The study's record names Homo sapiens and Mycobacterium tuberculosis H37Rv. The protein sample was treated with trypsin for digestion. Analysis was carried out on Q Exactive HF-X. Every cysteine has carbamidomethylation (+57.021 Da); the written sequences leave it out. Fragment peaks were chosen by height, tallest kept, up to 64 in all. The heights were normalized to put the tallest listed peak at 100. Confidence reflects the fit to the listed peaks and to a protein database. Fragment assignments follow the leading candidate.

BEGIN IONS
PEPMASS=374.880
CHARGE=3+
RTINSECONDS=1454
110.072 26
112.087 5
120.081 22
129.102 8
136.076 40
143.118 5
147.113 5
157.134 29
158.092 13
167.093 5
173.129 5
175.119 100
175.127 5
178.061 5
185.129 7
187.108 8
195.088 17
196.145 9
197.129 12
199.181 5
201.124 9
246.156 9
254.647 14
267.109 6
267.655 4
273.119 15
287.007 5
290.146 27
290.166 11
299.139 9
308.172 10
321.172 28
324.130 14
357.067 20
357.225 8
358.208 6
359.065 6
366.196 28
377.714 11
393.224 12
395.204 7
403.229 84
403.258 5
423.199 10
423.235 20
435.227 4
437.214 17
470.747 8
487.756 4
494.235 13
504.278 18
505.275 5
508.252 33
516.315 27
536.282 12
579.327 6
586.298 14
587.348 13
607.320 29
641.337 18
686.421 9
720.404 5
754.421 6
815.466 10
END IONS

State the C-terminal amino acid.
It is arginine (R).

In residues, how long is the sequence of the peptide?
10 residues.

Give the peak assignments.
175.119 → y1
290.146 → y2
403.229 → y3
516.315 → y4
587.348 → y5
686.421 → y6
815.466 → y7
505.275 → y9^2
308.172 → b3
437.214 → b4
536.282 → b5
607.320 → b6
720.404 → b7
158.092 → y1-17
273.119 → y2-17
143.118 → a2
579.327 → a6
157.134 → internal AI-28
167.093 → internal GH-28
185.129 → internal AI
195.088 → internal GH
267.109 → internal HE
324.130 → internal GHE
423.199 → internal GHEV
110.072 → imm H
112.087 → imm R-17

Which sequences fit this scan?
{"IGHEVAIIDR": "confident, 99%"}

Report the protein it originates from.
Trk system potassium uptake protein TrkA (ceoB, I6XF25, Mycobacterium tuberculosis), residues 22 to 31.